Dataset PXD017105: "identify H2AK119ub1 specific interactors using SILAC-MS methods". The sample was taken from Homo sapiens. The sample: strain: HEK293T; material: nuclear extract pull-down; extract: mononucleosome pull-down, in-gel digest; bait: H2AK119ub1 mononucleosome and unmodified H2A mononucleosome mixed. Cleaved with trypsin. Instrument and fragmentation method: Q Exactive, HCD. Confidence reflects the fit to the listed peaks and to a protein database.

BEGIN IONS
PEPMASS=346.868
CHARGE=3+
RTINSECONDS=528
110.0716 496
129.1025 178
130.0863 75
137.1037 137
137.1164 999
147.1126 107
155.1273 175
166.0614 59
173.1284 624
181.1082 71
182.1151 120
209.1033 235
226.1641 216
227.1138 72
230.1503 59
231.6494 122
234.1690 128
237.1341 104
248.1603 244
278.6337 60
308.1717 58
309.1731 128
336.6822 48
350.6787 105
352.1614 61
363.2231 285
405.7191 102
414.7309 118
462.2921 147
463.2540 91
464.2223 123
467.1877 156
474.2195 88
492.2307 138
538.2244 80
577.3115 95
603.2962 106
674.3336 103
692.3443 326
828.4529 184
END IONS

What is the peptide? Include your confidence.
  LPK(+8.01)DDVHAK(+8.01) (99%)

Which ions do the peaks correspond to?
  137.1164 y1-H2O
  110.0716 H immonium
  692.3443 y6
  363.2231 y3
  226.1641 y2
  828.4529 y7
  155.1273 y1
  467.1877 DDVH internal
  462.2921 y4
  309.1731 y8+++
  464.2223 PK(+8.01)DD internal
  231.6494 y4++
  182.1151 y3++
  414.7309 y7++
  674.3336 y6-H2O
  577.3115 b5
  463.2540 y8++
  352.1614 DVH internal
  308.1717 VHA internal